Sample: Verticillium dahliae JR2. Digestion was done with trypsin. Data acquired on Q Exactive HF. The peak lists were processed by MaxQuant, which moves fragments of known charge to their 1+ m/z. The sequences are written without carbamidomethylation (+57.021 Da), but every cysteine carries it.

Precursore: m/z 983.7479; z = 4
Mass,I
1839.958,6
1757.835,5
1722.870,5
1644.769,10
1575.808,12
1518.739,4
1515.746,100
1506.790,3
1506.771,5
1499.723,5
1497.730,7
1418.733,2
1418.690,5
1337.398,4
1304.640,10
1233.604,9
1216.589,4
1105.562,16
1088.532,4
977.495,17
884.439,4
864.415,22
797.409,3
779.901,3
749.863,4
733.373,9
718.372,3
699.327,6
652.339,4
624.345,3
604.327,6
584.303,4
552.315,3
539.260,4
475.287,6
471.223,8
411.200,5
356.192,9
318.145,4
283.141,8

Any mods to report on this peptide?
No, none to report.

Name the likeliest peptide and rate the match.
NQLDLDGKPNLNLASFVSTFLEPNAQQLMEENLTK
Assignment confidence: confident, 99%

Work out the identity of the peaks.
- 475.287: y4
- 604.327: y5 +E
- 733.373: y6 +E
- 864.415: y7 +M
- 977.495: y8 +L
- 1105.562: y9 +Q
- 1233.604: y10 +Q
- 1304.640: y11 +A
- 1418.690: y12 +N
- 1515.746: y13 +P
- 1644.769: y14 +E
- 356.192: b3 +NQL
- 471.223: b4 +D
- 584.303: b5 +L
- 699.327: b6 +D
- 884.439: b8 +GK
- 718.372: b13 2+
- 1506.790: b14 +A
- 797.409: b15 2+ +S
- 1839.958: b17 +FV
- 1088.532: y9-NH3
- 1216.589: y10-NH3
- 1497.730: y13-H2O
- 749.863: y13-NH3 2+
- 539.260: b10-H2O 2+
- 1418.733: b13-NH3
- 1575.808: b15-H2O
- 1722.870: b16-H2O
- 283.141: internal PNA
- 411.200: internal PNAQ
- 552.315: internal PNLNL
- 652.339: internal PNAQQL

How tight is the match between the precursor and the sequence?
A theoretical m/z of 983.7491 puts the error at -1.2 ppm.

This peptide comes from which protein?
Glutamate decarboxylase (VDGE_01819, A0A444S4B6), residues 72 to 106; it is shared, with other genes numbering 1.